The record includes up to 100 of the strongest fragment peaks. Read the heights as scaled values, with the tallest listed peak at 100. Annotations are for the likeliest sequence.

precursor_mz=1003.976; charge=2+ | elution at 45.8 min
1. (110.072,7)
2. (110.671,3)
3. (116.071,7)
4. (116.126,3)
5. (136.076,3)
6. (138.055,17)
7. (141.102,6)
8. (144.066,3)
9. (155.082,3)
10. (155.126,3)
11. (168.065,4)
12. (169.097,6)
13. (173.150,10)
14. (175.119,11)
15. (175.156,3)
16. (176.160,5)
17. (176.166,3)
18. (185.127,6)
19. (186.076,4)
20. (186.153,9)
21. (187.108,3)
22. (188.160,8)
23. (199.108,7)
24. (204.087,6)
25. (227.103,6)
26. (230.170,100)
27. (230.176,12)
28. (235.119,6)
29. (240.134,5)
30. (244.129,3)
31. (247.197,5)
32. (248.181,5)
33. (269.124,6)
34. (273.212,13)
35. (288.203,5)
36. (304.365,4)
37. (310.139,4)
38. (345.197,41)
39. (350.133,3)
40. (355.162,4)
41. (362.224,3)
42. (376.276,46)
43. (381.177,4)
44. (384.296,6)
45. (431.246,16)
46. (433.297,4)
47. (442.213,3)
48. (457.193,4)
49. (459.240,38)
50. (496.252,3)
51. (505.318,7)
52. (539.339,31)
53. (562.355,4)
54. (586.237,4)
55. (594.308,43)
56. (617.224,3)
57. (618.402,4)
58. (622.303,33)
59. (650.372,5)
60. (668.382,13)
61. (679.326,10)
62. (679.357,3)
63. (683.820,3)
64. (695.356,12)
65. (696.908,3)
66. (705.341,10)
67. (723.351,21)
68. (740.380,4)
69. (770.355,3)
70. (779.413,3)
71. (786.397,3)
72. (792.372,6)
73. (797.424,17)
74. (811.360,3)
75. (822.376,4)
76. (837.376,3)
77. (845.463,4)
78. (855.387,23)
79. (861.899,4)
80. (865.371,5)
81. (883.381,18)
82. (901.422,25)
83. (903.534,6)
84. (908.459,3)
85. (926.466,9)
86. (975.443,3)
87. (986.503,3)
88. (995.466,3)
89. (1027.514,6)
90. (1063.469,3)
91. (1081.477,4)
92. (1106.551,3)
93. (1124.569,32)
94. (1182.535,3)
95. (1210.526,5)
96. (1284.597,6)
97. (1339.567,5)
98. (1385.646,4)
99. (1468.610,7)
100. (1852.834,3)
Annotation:
376.276  y1 +K(+229.16)
539.339  y2 +Y
668.382  y3 +E
797.424  y4 +E
926.466  y5 +E
1027.514  y6 +T
1124.569  y7 +P
1284.597  y8 +C(+57.02)
1385.646  y9 +T
345.197  b1 +(+229.16)-D
459.240  b2 +N
622.303  b3 +Y
723.351  b4 +T
883.381  b5 +C(+57.02)
1081.477  b7 +PT
1210.526  b8 +E
1339.567  b9 +E
1468.610  b10 +E
650.372  y3-H2O
779.413  y4-H2O
908.459  y5-H2O
1106.551  y7-H2O
442.213  b2-NH3
705.341  b4-H2O
865.371  b5-H2O
1063.469  b7-H2O
431.246  a2
594.308  a3
695.356  a4
855.387  a5
1182.535  a8
995.466  parent-NH3++
199.108  int PT
457.193  int PTEE
586.237  int PTEEE
136.076  Imm-Y
230.170  intact tag
ID: (+229.16)-DNYTC(+57.02)PTEEEYK(+229.16) - very strong, 99%
Matched intensity: 63%
Bonds covered: 11 of 11
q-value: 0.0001
Source protein: Geranylgeranyl pyrophosphate synthase (GGPS1, O95749)
Organism: Homo sapiens
Measured neutral mass: 2005.937 Da

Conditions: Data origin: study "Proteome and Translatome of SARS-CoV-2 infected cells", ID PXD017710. Sample: Homo sapiens. enzyme=trypsin. The measurements used Q Exactive HF as the mass spectrometer and HCD for fragmentation.